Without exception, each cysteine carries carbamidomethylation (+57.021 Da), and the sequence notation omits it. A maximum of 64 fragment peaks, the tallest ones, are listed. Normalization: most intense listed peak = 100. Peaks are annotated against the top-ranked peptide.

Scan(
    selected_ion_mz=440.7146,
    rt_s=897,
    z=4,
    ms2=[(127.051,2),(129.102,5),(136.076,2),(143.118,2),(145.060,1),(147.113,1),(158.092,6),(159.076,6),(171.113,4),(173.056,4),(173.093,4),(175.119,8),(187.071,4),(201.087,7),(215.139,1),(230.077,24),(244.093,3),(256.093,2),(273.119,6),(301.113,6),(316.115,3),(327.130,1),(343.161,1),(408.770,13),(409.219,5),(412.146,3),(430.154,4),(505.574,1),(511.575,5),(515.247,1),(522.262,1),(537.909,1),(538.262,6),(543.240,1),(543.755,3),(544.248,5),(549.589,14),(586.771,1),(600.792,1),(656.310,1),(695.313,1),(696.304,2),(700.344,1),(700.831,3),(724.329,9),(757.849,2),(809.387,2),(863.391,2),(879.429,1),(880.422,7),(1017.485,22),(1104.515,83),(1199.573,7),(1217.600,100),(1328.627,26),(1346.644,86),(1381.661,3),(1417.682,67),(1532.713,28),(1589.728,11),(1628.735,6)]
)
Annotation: y_1 +R = 175.119 | y_3 +YA = 409.219 | y_4 +E = 538.262 | y_6 +GE = 724.329 | y_8 +HR = 1017.485 | y_9 +S = 1104.515 | y_10 +L = 1217.600 | y_11 +E = 1346.644 | y_12 +A = 1417.682 | y_13 +D = 1532.713 | y_13^3 = 511.575 | y_14 +G = 1589.728 | y_15^3 +G = 549.589 | b_2 +IG = 171.113 | b_4 +GD = 343.161 | b_6 +AE = 543.240 | b_9 +LSH = 880.422 | b_14^2 = 757.849 | y_1-NH3 = 158.092 | y_9-H2O^2 = 543.755 | y_9-NH3^2 = 544.248 | y_10-NH3^2 = 600.792 | y_11-H2O = 1328.627 | y_12-H2O^2 = 700.344 | y_12-NH3^2 = 700.831 | y_15-H2O = 1628.735 | a_2 = 143.118 | a_6 = 515.247 | internal GD-CO = 145.060 | internal DA-CO = 159.076 | internal GD = 173.056 | internal AE-CO = 173.093 | internal DA = 187.071 | internal AE = 201.087 | internal GGD = 230.077 | internal GDA = 244.093 | internal GGDA = 301.113 | internal DAE = 316.115 | Y immonium = 136.076
Peptide call: IGGDAELSHRGEEYAR
Assignment confidence: secure
Mods: none
Formula: C73H114N24O27
Bonds covered: 14 of 15
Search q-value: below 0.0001
Protein: fructose-2,6-bisphosphate 2-phosphatase (SMACR_08713, A0A8S8ZIY7)
Residues: 244-259
Observed mass: 1758.829 Da
Residues whose order the peaks leave open: G11-E12

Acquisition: Species sampled: Sordaria macrospora. Experimental condition: strain: R19027 (wild type); genotype: wild type; genome: PRJNA391581; material: mycelium; time: 7 days; medium: BMM liquid medium; method: trypsin digestion, pH 8. Enzyme: trypsin.